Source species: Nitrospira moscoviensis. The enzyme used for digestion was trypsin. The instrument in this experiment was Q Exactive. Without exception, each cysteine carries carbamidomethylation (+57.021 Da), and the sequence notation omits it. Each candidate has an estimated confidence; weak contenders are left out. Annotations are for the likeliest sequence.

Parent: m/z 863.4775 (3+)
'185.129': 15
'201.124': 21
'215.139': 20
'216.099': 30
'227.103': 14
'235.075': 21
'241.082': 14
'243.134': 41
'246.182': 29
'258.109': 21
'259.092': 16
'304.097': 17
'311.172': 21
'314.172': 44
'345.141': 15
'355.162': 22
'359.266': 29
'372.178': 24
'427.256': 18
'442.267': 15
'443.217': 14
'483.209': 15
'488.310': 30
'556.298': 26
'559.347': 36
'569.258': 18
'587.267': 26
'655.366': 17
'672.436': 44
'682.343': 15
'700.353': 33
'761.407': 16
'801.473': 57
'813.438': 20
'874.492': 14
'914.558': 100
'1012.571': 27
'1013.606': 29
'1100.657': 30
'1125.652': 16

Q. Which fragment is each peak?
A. 185.129 is int(AI); 201.124 is b2; 215.139 is int(EL-CO); 216.099 is int(SQ); 235.075 is int(SM(ox)); 241.082 is int(EE-H2O); 243.134 is int(EL); 246.182 is y2; 258.109 is int(QE); 259.092 is int(EE); 311.172 is b3-H2O; 314.172 is int(AIE); 345.141 is int(SQE); 359.266 is y3; 372.178 is int(EEL); 427.256 is int(LELA); 442.267 is int(KAIE); 443.217 is int(ELAE); 488.310 is y4; 559.347 is y5; 569.258 is b5-H2O; 587.267 is b5; 672.436 is y6; 682.343 is b6-H2O; 700.353 is b6; 801.473 is y7; 813.438 is b7; 914.558 is y8; 1012.571 is b9; 1100.657 is y10; 1125.652 is b10

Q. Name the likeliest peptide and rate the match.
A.
- LSQEELIKAIESM(ox)SVLELAELVK [0.99]

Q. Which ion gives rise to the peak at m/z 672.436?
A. The signal at m/z 672.436 corresponds to y6, namely the last 6 residues (LAELVK), charge 1+.

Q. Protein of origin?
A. Multifunctional fusion protein (rplJL, A0A0K2G9H7), residues 186 to 208.

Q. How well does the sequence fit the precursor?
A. The error is +3.0 ppm relative to the theoretical m/z of 863.4750.